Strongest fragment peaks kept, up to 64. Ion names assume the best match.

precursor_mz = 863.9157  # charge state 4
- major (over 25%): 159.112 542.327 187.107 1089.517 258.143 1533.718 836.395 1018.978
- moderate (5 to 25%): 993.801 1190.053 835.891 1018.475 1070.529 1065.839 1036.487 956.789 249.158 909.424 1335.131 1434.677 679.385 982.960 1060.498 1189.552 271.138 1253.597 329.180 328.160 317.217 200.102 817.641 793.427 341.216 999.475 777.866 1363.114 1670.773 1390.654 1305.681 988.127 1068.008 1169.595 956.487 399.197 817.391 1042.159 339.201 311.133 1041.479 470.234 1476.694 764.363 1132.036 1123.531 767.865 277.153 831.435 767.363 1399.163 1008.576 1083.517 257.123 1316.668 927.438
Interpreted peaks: 159.112 (y3++); 187.107 (b2); 200.102 (internal AQ); 257.123 (internal QQ); 258.143 (b3); 271.138 (internal AAQ); 317.217 (y3); 328.160 (internal AQQ); 329.180 (b4); 339.201 (internal PQL); 399.197 (internal AAQQ); 470.234 (y8-NH3++); 542.327 (y5); 679.385 (y6); 767.363 (y13++); 767.865 (y13++ isotope); 793.427 (y7); 817.391 (y28++++); 817.641 (y28++++ isotope); 835.891 (y14++); 836.395 (y14++ isotope); 909.424 (y15++); 956.487 (y8); 956.789 (y24+++); 982.960 (y16++); 999.475 (y25+++); 1018.475 (y17++); 1018.978 (y17++ isotope); 1042.159 (y26+++); 1065.839 (y27+++); 1068.008 (y18++); 1070.529 (y9); 1089.517 (y28+++); 1123.531 (y19-NH3++); 1132.036 (y19++); 1169.595 (y10); 1189.552 (y20++); 1190.053 (y20++ isotope); 1253.597 (y21++); 1316.668 (y11); 1335.131 (y22++); 1390.654 (y23-NH3++); 1399.163 (y23++); 1434.677 (y24++); 1476.694 (y12); 1533.718 (y13); 1670.773 (y14)
Top candidate: SVAAQQAQYKDQVAFFHGC(cam)FVNYNHPQLGK
Confidence: 0.99
Elemental formula: C156H226N44O44S | Precursor mass error: -5.3 ppm | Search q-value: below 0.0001 | Precursor neutral mass: 3451.634 Da

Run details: The peptides come from proteins digested with trypsin. These are HCD spectra acquired on Orbitrap Fusion Lumos.